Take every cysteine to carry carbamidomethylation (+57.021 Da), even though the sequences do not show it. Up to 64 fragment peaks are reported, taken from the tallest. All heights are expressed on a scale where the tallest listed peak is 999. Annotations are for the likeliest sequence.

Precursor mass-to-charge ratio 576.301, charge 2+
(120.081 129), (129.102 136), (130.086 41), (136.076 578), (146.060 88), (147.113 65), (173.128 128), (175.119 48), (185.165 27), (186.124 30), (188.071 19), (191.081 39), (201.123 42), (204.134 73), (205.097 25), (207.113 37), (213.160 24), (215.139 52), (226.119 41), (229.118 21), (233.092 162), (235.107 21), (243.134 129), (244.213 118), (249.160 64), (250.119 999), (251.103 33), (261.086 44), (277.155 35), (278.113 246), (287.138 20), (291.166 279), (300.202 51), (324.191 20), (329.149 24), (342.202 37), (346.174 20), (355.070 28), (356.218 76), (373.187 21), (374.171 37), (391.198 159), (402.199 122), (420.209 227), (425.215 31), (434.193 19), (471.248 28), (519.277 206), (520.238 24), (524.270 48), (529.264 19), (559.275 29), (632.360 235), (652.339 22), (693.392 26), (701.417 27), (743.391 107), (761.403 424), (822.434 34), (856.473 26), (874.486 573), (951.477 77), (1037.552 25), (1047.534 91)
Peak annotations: 147.113 y1, 204.134 y2, 291.166 y3, 420.209 y4, 519.277 y5, 632.360 y6, 761.403 y7, 874.486 y8, 1037.552 y9, 278.113 b2, 391.198 b3, 520.238 b4, 129.102 y1-H2O, 130.086 y1-NH3, 186.124 y2-H2O, 402.199 y4-H2O, 743.391 y7-H2O, 856.473 y8-H2O, 261.086 b2-NH3, 373.187 b3-H2O, 374.171 b3-NH3, 250.119 a2, 185.165 int LV-CO, 201.123 int VE-CO, 213.160 int LV, 215.139 int LE-CO, 229.118 int VE, 243.134 int LE, 249.160 int YL-CO, 277.155 int YL, 324.191 int ELV-H2O, 342.202 int ELV, 356.218 int LEL, 471.248 int ELVE, 136.076 imm. Y
Candidate peptides:
  NYLELVESGK, 99%
Elemental formula: C51H82N12O18; Theoretical neutral mass: 1150.5870 Da; Backbone bonds with an ion: 9 of 9; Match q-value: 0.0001; Protein: Proteasome regulatory subunit, putative (EHI_030170, C4M451); Neutral mass: 1150.587 Da; Residues whose order the peaks leave open: none

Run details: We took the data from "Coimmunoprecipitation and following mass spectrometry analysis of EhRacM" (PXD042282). The sample was sourced from Entamoeba histolytica HM-1:IMSS. The sample: strain: HM-1:IMSS; material: trophozoites; genotype: empty vector (pEhEx-HA mock); treatment: DSP crosslinking; medium: BIS medium; extract: anti-HA co-immunoprecipitation eluate. Enzymatic digestion was performed using trypsin. Instrument = Orbitrap Fusion Lumos.